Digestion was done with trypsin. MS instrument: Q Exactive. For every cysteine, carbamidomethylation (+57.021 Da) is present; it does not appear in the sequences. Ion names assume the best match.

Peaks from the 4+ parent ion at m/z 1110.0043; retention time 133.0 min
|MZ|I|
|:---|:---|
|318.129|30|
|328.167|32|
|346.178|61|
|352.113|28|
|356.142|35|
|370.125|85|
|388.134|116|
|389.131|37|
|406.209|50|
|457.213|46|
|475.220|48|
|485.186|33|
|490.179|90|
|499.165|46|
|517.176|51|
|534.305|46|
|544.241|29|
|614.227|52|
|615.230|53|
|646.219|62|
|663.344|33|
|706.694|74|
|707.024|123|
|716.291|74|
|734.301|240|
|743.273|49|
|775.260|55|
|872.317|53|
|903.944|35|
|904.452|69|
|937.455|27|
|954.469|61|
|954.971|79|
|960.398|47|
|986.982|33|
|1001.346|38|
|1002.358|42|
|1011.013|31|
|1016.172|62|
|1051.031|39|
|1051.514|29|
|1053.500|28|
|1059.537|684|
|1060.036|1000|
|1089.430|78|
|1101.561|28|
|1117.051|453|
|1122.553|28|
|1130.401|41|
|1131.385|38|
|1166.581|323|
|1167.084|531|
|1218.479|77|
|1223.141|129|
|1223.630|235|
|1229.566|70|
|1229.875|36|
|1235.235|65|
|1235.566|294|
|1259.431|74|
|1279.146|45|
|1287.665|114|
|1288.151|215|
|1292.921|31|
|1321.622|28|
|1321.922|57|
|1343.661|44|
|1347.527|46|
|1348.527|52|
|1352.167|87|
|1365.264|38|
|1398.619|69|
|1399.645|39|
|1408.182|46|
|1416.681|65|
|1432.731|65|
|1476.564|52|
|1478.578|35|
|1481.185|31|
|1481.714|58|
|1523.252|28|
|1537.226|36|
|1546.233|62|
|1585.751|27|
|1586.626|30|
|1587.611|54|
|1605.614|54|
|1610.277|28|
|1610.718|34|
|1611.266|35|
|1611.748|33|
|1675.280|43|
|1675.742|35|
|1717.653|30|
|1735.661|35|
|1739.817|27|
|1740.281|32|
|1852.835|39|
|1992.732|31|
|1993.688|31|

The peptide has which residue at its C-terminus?
Lysine (K).

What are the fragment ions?
318.129 int TES, 328.167 b3-H2O, 346.178 b3, 356.142 int PEE, 370.125 int EEE-H2O, 388.134 int EEE, 389.131 int ESGD, 406.209 y3, 457.213 b4-H2O, 475.220 b4, 485.186 int PEEE, 517.176 int EEEE, 534.305 y4, 544.241 b5-H2O, 614.227 int PEEEE, 663.344 y5, 706.694 y17³⁺, 707.024 y17³⁺+i, 716.291 b7-H2O, 734.301 b7, 743.273 int PEEEEE, 903.944 y14²⁺, 904.452 y14²⁺+i, 954.469 y15²⁺, 954.971 y15²⁺+i, 960.398 b9, 1011.013 y16²⁺, 1051.031 y17-NH3²⁺, 1059.537 y17²⁺, 1060.036 y17²⁺+i, 1089.430 b10, 1117.051 y18²⁺, 1166.581 y19²⁺, 1167.084 y19²⁺+i, 1218.479 b11, 1223.141 y20²⁺, 1235.235 y30³⁺, 1279.146 y21-NH3²⁺, 1287.665 y21²⁺, 1321.622 y10, 1343.661 y22-NH3²⁺, 1347.527 b12, 1348.527 b12+i, 1352.167 y22²⁺, 1408.182 y23-NH3²⁺, 1416.681 y23²⁺, 1476.564 b13, 1537.226 y25-NH3²⁺, 1587.611 b14-H2O, 1605.614 b14, 1610.277 y26²⁺, 1992.732 b17

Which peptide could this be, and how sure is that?
MLTESGDPEEEEEEEEELVDPLTTVREQCEQLEKCVK
Assignment confidence: 0.99
Next best: none in contention

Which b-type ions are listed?
b3, b4, b7, b9, b10, b11, b12, b13, b14 and b17.

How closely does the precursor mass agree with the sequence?
The expected m/z is 1110.0002, making the error +3.7 ppm.

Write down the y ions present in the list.
y3, y4, y5, y10, y14, y15, y16, y17, y18, y19, y20, y21, y22, y23, y26 and y30.

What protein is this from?
Cytochrome b-c1 complex subunit 6-like, mitochondrial (UQCRHL, A0A096LP55, Homo sapiens), residues 9 to 45 (other genes whose proteins hold it: 1).